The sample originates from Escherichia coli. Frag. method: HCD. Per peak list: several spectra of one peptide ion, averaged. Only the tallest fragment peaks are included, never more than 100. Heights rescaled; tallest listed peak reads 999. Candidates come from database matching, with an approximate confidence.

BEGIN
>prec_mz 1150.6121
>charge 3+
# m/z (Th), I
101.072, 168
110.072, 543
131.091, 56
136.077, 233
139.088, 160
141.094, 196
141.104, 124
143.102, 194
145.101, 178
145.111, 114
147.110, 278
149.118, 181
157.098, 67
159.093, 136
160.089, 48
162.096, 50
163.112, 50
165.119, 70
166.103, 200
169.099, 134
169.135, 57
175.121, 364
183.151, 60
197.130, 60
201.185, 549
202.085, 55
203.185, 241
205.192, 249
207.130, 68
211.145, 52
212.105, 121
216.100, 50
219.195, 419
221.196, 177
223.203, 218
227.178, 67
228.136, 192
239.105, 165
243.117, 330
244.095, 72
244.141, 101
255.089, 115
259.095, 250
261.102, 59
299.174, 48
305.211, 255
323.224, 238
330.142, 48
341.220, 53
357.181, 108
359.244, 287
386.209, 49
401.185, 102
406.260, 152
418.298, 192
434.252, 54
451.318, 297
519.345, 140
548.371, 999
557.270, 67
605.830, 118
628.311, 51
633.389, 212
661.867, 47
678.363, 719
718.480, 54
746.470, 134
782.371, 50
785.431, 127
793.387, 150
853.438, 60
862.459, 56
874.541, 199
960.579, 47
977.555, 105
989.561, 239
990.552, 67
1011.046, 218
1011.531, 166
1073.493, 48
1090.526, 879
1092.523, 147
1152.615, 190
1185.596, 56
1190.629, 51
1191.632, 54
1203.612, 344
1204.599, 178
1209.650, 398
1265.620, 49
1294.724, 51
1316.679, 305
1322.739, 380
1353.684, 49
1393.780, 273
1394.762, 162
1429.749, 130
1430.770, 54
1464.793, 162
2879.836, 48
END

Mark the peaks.
101.072 immonium Q | 136.077 immonium Y | 175.121 y1 | 299.174 ANL internal | 305.211 tag ion | 330.142 AGNS internal | 341.220 LNL internal | 357.181 LQD internal | 359.244 y3 | 386.209 SANL internal | 406.260 b1 | 519.345 b2 | 633.389 b3 | 678.363 y6 | 718.480 a4 | 746.470 b4 | 793.387 y7 | 874.541 b5 | 989.561 b6 | 990.552 b6 isotope | 1073.493 y10-NH3 | 1090.526 y10 | 1152.615 b7 | 1185.596 y11-H2O | 1191.632 b8-H2O | 1203.612 y11 | 1204.599 y11 isotope | 1209.650 b8 | 1294.724 a9 | 1316.679 y12 | 1322.739 b9 | 1393.780 b10 | 1394.762 b10 isotope | 1429.749 y13 | 1430.770 y13 isotope | 1464.793 b11

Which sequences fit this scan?
#1 (itraq8)-TLNLQDYGIAAGNSANLIILPAEN(deam)GFDALR | secure

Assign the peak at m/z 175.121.
The peak at m/z 175.121 is y1: the last residue (R), charge 1+.

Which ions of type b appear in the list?
b1, b2, b3, b4, b5, b6, b7, b8, b9, b10 and b11.